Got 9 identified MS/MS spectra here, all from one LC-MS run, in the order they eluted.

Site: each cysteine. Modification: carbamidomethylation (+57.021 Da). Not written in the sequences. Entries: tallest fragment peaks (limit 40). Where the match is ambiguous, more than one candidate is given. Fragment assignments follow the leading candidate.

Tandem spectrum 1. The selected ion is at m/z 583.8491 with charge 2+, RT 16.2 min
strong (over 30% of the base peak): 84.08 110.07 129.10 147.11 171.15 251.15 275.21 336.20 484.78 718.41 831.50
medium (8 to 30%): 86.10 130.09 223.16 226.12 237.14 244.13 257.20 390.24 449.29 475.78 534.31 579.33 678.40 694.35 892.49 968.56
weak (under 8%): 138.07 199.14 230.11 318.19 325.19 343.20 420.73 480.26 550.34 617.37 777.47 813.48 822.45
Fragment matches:
* 147.11 = y1
* 275.21 = y2
* 390.24 = y3
* 617.37 = y5
* 718.41 = y6
* 831.50 = y7
* 968.56 = y8
* 484.78 = y8++
* 534.31 = y9++
* 199.14 = b2
* 336.20 = b3
* 449.29 = b4
* 550.34 = b5
* 678.40 = b6
* 777.47 = b7
* 892.49 = b8
* 129.10 = y1-H2O
* 130.09 = y1-NH3
* 257.20 = y2-H2O
* 813.48 = y7-H2O
* 475.78 = y8-H2O++
* 318.19 = b3-H2O
* 171.15 = a2
* 223.16 = HL-CO internal
* 230.11 = TQ internal
* 237.14 = VH internal
* 244.13 = DK internal
* 251.15 = HL internal
* 325.19 = LTQ-H2O internal
* 343.20 = LTQ internal
* 480.26 = HLTQ internal
* 84.08 = imm. K-NH3
* 86.10 = imm. L/I
* 110.07 = imm. H
Best hit: VVHLTQVDKK (99%)
Chemical formula: C52H91N15O15; Monoisotopic mass: 1165.6819 Da

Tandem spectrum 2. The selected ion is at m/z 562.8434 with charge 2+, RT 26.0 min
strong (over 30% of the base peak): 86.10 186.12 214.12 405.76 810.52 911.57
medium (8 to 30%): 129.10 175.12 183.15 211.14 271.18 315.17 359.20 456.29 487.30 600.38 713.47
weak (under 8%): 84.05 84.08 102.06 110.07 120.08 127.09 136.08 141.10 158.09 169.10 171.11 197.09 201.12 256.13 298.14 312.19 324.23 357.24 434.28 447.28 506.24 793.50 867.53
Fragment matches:
* 175.12 = y1
* 359.20 = y3
* 487.30 = y4
* 600.38 = y5
* 713.47 = y6
* 357.24 = y6++
* 810.52 = y7
* 405.76 = y7++
* 911.57 = y8
* 456.29 = y8++
* 214.12 = b2
* 315.17 = b3
* 158.09 = y1-NH3
* 793.50 = y7-NH3
* 447.28 = y8-H2O++
* 197.09 = b2-NH3
* 298.14 = b3-NH3
* 186.12 = a2
* 183.15 = PL-CO internal
* 201.12 = VT internal
* 211.14 = PL internal
* 312.19 = TPL internal
* 324.23 = PLI internal
* 84.08 = imm. K-NH3
* 86.10 = imm. L/I
Best hit: NVTPLIKPSR (99%)
Chemical formula: C50H89N15O14; Monoisotopic mass: 1123.6713 Da

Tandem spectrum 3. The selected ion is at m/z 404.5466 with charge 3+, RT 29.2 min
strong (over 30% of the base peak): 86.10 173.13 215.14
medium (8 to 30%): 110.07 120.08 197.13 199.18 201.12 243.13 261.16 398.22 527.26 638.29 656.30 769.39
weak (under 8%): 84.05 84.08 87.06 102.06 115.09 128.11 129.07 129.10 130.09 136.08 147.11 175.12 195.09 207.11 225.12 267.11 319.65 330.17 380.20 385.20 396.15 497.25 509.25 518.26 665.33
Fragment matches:
* 147.11 = y1
* 261.16 = y3
* 398.22 = y4
* 527.26 = y5
* 656.30 = y6
* 769.39 = y7
* 385.20 = y7++
* 201.12 = b2
* 330.17 = b3
* 129.10 = y1-H2O
* 130.09 = y1-NH3
* 380.20 = y4-H2O
* 509.25 = y5-H2O
* 638.29 = y6-H2O
* 319.65 = y6-H2O++
* 497.25 = y9-H2O++
* 173.13 = a2
* 195.09 = HG internal
* 215.14 = LE-CO internal
* 225.12 = LE-H2O internal
* 243.13 = LE internal
* 267.11 = EH internal
* 396.15 = EEH internal
* 84.05 = imm. E-H2O
* 84.08 = imm. K-NH3
* 86.10 = imm. L/I
* 102.06 = imm. E
* 110.07 = imm. H
Best hit: SLEIIEEHGGK (99%)
Chemical formula: C52H86N14O19; Monoisotopic mass: 1210.6194 Da

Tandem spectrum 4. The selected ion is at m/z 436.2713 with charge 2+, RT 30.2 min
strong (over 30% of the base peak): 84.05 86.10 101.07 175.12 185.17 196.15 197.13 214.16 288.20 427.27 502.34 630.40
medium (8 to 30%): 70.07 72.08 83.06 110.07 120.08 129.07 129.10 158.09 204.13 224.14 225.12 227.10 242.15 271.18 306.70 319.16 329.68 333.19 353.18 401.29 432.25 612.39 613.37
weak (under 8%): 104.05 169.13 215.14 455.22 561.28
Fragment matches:
* 175.12 = y1
* 288.20 = y2
* 401.29 = y3
* 502.34 = y4
* 630.40 = y5
* 242.15 = b2
* 158.09 = y1-NH3
* 271.18 = y2-NH3
* 612.39 = y5-H2O
* 613.37 = y5-NH3
* 306.70 = y5-H2O++
* 224.14 = b2-H2O
* 225.12 = b2-NH3
* 353.18 = b3-NH3
* 101.07 = a1
* 214.16 = a2
* 427.27 = p-H2O++
* 197.13 = TI-H2O internal
* 215.14 = TI internal
* 84.05 = imm. Q-NH3
* 86.10 = imm. L/I
Best hit: QIQTIIR (99%)
Chemical formula: C38H70N12O11; Monoisotopic mass: 870.5287 Da

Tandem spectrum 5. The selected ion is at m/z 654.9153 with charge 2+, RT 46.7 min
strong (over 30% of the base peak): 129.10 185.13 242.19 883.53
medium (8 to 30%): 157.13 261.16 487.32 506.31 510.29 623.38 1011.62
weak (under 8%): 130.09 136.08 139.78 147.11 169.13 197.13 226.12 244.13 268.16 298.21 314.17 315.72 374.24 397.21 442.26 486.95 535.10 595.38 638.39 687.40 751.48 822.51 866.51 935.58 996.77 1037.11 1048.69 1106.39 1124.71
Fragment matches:
* 147.11 = y1
* 261.16 = y2
* 374.24 = y3
* 487.32 = y4
* 687.40 = y6
* 883.53 = y8
* 442.26 = y8++
* 1011.62 = y9
* 506.31 = y9++
* 1124.71 = y10
* 185.13 = b2
* 298.21 = b3
* 822.51 = b8
* 935.58 = b9
* 1048.69 = b10
* 129.10 = y1-H2O
* 130.09 = y1-NH3
* 244.13 = y2-NH3
* 866.51 = y8-NH3
* 157.13 = a2
* 169.13 = PV-CO internal
* 197.13 = PV internal
* 242.19 = LK internal
* 268.16 = PVA internal
* 314.17 = AEL internal
* 397.21 = PVAE internal
* 510.29 = PVAEL internal
* 623.38 = PVAELL internal
Best hit: AILKPVAELLNK (99%)
Chemical formula: C61H109N15O16; Monoisotopic mass: 1307.8177 Da

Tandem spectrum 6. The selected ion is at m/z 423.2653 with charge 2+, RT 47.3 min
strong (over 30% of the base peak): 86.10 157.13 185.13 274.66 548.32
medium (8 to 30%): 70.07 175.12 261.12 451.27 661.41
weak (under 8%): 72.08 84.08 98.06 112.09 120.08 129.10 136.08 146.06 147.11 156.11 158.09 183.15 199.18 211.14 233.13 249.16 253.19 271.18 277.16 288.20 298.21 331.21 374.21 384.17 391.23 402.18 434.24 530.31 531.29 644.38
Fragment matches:
* 175.12 = y1
* 288.20 = y2
* 451.27 = y3
* 548.32 = y4
* 274.66 = y4++
* 661.41 = y5
* 331.21 = y5++
* 185.13 = b2
* 298.21 = b3
* 158.09 = y1-NH3
* 271.18 = y2-NH3
* 434.24 = y3-NH3
* 530.31 = y4-H2O
* 531.29 = y4-NH3
* 644.38 = y5-NH3
* 157.13 = a2
* 183.15 = LP-CO internal
* 211.14 = LP internal
* 233.13 = PY-CO internal
* 249.16 = YL-CO internal
* 261.12 = PY internal
* 277.16 = YL internal
* 374.21 = LPY internal
* 70.07 = imm. P
* 86.10 = imm. L/I
* 112.09 = imm. R-NH3
* 136.08 = imm. Y
Best hit: ALLPYLR (99%)
Chemical formula: C41H68N10O9; Monoisotopic mass: 844.5171 Da

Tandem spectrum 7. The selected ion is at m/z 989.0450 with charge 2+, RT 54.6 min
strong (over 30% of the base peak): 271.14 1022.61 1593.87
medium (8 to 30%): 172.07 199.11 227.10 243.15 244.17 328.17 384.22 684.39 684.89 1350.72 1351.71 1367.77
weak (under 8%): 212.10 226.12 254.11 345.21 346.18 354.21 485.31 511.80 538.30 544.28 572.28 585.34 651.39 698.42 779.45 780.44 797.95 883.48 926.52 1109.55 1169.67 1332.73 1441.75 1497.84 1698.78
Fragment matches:
* 244.17 = y2
* 485.31 = y4
* 698.42 = y6
* 1022.61 = y10
* 511.80 = y10++
* 1169.67 = y11
* 585.34 = y11++
* 1367.77 = y13
* 684.39 = y13++
* 1593.87 = y15
* 172.07 = b2
* 271.14 = b3
* 384.22 = b4
* 1109.55 = b11
* 354.21 = y3-H2O
* 1350.72 = y13-NH3
* 254.11 = b3-NH3
* 243.15 = a3
* 199.11 = PT internal
* 226.12 = QP internal
* 227.10 = PE internal
* 328.17 = PTF-H2O internal
* 346.18 = PTF internal
* 538.30 = PGAVNV internal
* 684.89 = y13++ M+1
Best hit: NGVIPEPTFPGAVNVIQPK (99%)
Chemical formula: C91H145N23O26; Monoisotopic mass: 1976.0731 Da

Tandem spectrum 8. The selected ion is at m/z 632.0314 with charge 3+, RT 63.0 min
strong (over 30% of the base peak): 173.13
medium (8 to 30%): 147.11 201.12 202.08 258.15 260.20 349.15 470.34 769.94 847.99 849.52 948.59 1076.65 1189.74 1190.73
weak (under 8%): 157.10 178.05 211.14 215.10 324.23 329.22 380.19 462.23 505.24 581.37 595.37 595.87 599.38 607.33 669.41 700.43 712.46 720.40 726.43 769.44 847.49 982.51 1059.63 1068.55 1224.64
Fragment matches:
* 147.11 = y1
* 260.20 = y2
* 470.34 = y4
* 599.38 = y5
* 712.46 = y6
* 849.52 = y7
* 948.59 = y8
* 1076.65 = y9
* 1189.74 = y10
* 595.37 = y10++
* 769.44 = y13++
* 847.49 = y15++
* 201.12 = b2
* 258.15 = b3
* 581.37 = y5-H2O
* 173.13 = a2
* 157.10 = GV internal
* 202.08 = SN internal
* 211.14 = PI internal
* 324.23 = PIL internal
* 349.15 = SNF internal
* 380.19 = HLE internal
* 462.23 = SNFL internal
* 595.87 = y10++ M+1
* 769.94 = y13++ M+1
* 847.99 = y15++ M+1
* 1190.73 = y10 M+1
Best hit: SIGVSNFLQVHLEPILK (99%)
Chemical formula: C88H144N22O24; Monoisotopic mass: 1893.0724 Da

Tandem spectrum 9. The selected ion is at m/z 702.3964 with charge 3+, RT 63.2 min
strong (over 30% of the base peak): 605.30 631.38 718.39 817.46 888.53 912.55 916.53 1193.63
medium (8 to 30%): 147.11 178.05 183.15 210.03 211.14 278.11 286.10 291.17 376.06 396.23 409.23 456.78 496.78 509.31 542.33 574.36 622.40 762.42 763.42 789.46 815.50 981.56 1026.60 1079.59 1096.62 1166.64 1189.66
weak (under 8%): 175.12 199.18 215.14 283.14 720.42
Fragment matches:
* 147.11 = y1
* 291.17 = y3
* 574.36 = y6
* 631.38 = y7
* 815.50 = y9
* 912.55 = y10
* 456.78 = y10++
* 1026.60 = y11
* 1189.66 = y12
* 605.30 = b5
* 718.39 = b6
* 817.46 = b7
* 409.23 = b7++
* 916.53 = b8
* 1079.59 = b9
* 1193.63 = b10
* 789.46 = a7
* 888.53 = a8
* 183.15 = PI-CO internal
* 211.14 = PI internal
* 278.11 = YN internal
* 396.23 = NPIA internal
Best hit: RYGLDIVVYNPIAGGLLSGK (99%)
Chemical formula: C97H157N25O27; Monoisotopic mass: 2104.1681 Da

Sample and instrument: The sample originates from Fusarium graminearum. The study characterises heat shock-induced stress granule-like structures in the wheat pathogen Fusarium graminearum, using purification followed by RNA-seq and proteomics. Proteins in the stress granule-enriched fraction were compared with whole-cell lysate under heat shock to find putative stress granule components, such as the mRNA export factor FgYra1. Recorded for this sample: extract: stress granule-enriched fraction. The protease here was trypsin. Which instrument? Q Exactive.